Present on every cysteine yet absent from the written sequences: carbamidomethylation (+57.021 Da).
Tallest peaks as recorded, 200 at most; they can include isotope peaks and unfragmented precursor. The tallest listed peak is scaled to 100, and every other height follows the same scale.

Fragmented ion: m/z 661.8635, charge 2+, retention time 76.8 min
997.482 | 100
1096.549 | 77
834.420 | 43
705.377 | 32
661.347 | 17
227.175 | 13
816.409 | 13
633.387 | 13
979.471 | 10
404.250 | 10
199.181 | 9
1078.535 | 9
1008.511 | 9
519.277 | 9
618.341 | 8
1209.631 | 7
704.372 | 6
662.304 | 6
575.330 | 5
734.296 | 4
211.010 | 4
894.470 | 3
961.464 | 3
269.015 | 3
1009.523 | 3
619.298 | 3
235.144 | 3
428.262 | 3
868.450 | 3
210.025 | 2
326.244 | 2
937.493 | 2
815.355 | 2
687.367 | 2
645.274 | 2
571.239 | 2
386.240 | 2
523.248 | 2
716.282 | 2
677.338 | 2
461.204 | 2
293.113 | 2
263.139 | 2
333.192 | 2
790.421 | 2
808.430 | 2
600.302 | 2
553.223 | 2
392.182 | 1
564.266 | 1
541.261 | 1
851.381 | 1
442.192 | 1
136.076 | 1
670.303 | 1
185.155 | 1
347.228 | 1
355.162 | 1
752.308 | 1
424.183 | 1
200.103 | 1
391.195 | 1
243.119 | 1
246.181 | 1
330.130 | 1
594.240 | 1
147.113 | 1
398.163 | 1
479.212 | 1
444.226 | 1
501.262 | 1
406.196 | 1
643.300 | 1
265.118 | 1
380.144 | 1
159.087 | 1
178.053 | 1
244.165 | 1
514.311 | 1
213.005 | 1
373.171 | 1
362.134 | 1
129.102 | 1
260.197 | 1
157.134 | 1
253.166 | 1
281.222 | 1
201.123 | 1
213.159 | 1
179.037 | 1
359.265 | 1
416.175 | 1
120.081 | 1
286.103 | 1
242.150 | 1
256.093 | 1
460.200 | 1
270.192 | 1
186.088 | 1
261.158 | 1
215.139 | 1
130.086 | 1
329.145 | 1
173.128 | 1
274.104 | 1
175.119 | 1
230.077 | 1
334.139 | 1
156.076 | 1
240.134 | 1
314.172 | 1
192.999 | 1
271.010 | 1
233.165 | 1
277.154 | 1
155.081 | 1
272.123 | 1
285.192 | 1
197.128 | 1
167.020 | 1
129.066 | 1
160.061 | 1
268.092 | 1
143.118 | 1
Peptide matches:
1) LLVYESVDGTVK 99%
PTMs: none
Elemental formula: C60H99N13O20
Monoisotopic mass: 1321.7129 Da
Share of listed intensity explained: 70%
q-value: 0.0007
Organism: Homo sapiens
Order not fixed by the main ion series: E5-S6
What each peak is:
* 129.102 = y(1)-18
* 130.086 = y(1)-17
* 136.076 = imm(Y)
* 147.113 = y(1)
* 173.128 = internal-TV-28
* 199.181 = a(2)
* 201.123 = internal-TV
* 213.159 = internal-LV
* 227.175 = b(2)
* 235.144 = internal-VY-28
* 246.181 = y(2)
* 256.093 = internal-DGT-18
* 263.139 = internal-VY
* 265.118 = internal-YE-28
* 272.123 = internal-VDG
* 274.104 = internal-DGT
* 293.113 = internal-YE
* 326.244 = b(3)
* 347.228 = y(3)
* 362.134 = internal-YES-18
* 373.171 = internal-VDGT
* 380.144 = internal-YES
* 386.240 = y(4)-18
* 392.182 = internal-VYE
* 404.250 = y(4)
* 479.212 = internal-VYES
* 501.262 = y(5)-18
* 519.277 = y(5)
* 687.367 = b(6)-18
* 705.377 = b(6)
* 816.409 = y(8)-18
* 834.420 = y(8)
* 979.471 = y(9)-18
* 997.482 = y(9)
* 1078.535 = y(10)-18
* 1096.549 = y(10)
* 1209.631 = y(11)

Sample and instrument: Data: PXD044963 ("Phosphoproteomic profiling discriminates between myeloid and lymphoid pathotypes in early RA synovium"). Organism of origin: Homo sapiens. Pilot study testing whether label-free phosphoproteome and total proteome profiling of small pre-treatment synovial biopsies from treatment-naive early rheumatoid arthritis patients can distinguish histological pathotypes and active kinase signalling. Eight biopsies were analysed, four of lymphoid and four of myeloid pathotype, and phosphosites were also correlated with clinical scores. The sample: material: synovial tissue biopsy; clinical group: rheumatoid arthritis, myeloid pathotype; treatment: none (treatment-naive); extract: total proteome. Peptides were generated by digestion with trypsin. MS/MS acquired on Q Exactive.